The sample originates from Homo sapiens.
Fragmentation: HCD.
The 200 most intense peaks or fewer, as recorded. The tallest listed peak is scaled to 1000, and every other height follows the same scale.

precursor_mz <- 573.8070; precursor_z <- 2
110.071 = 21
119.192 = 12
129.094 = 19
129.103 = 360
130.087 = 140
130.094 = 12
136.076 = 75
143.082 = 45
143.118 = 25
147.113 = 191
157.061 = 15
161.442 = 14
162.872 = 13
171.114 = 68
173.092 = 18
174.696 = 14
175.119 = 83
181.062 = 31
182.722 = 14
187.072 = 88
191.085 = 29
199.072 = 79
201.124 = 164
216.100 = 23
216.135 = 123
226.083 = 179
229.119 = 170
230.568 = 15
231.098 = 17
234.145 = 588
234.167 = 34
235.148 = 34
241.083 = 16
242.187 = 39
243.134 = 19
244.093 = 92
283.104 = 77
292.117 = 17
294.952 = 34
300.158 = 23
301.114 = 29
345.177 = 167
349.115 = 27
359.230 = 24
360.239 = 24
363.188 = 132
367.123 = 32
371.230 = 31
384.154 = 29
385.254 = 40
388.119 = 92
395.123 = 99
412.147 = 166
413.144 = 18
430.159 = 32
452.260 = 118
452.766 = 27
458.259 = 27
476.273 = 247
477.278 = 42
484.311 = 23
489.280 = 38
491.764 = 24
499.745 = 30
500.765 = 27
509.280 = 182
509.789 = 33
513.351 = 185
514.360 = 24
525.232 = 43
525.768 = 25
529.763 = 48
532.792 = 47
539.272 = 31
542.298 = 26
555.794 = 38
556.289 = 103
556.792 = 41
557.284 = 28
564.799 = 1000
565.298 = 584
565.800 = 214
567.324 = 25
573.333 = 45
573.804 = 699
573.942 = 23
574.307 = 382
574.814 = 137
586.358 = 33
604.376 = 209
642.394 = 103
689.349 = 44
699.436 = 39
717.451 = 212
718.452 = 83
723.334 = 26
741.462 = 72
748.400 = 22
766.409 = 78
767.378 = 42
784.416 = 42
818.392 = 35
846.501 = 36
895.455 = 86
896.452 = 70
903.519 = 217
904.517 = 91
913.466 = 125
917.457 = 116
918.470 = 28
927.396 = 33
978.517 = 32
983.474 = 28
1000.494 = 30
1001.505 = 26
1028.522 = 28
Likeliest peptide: ENGELKIESK - 0.99
Molecular formula: C48H83N13O19 | Backbone bonds with an ion: 9 of 9 | From protein: UDP-glucuronic acid decarboxylase 1 (UXS1, Q8NBZ7) | Residues the ladder does not order: none
Annotation: y1 = 147.113, y2 = 234.145, y3 = 363.188, y4 = 476.273, y5 = 604.376, y6 = 717.451, y6^2 = 359.230, y7 = 846.501, y8 = 903.519, y8^2 = 452.260, y9^2 = 509.280, b2 = 244.093, b3 = 301.114, b4 = 430.159, b7 = 784.416, b8 = 913.466, b9 = 1000.494, y1-H2O = 129.103, y1-NH3 = 130.087, y2-H2O = 216.135, y3-H2O = 345.177, y4-H2O = 458.259, y5-H2O = 586.358, y6-H2O = 699.436, y9-NH3^2 = 500.765, b2-H2O = 226.083, b3-H2O = 283.104, b4-H2O = 412.147, b5-H2O = 525.232, b7-H2O = 766.409, b8-H2O = 895.455, b9-NH3 = 983.474, a2 = 216.100, precursor-H2O^2 = 564.799, precursor^2 = 573.804, internal GE = 187.072, internal LK = 242.187, internal EL = 243.134, internal GEL = 300.158, internal ELK = 371.230, internal ELKI = 484.311, y2+i = 235.148, y8^2+i = 452.766, y4+i = 477.278, precursor-H2O^2+i = 565.298, precursor-H2O^2+2i = 565.800, precursor^2+i = 574.307, precursor^2+2i = 574.814, y6+i = 718.452, b8-H2O+i = 896.452, y8+i = 904.517, b9+i = 1001.505